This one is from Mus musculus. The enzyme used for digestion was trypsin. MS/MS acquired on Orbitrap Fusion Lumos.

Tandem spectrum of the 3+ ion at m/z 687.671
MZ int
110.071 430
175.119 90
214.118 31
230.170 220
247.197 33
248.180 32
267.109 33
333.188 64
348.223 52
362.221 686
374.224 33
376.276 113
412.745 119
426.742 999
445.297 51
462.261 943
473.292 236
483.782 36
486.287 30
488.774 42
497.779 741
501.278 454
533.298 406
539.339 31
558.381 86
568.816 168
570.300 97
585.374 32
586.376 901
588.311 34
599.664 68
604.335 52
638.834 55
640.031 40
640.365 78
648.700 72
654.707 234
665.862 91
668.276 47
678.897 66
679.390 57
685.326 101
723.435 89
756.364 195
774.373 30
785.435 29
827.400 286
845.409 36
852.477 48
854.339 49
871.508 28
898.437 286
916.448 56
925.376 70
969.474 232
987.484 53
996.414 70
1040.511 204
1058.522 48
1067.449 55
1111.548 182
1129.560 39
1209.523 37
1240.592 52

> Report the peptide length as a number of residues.
A total of 19 residues.

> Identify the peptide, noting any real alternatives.
[TMT6plex]-GSVLHEAAAAAADS[Phospho]PAGTR
Estimated probability: 99%

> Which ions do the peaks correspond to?
b6++	426.74
b7++	462.26
b4+	586.38
b8++	497.78
b5++	362.22
y5+	501.28
imm H	110.07
b9++	533.30
y9-H3PO4+	827.40
y10-H3PO4+	898.44
b3+	473.29
y11-H3PO4+	969.47
tag ion	230.17
y12-H3PO4+	1040.51
y8-H3PO4+	756.36
y13-H3PO4+	1111.55
b10++	568.82
y7-H3PO4+	685.33
y6-H3PO4+	570.30
y1+	175.12
b5+	723.44
a4+	558.38
y9+	925.38
y10+	996.41
y3+	333.19
y11+	1067.45
b11++	604.34
y14-H3PO4+	1240.59
a3+	445.30
y8+	854.34
b6+	852.48
y6+	668.28
b8-H2O++	488.77
y13+	1209.52
b2+	374.22
int HE	267.11
int AAA	214.12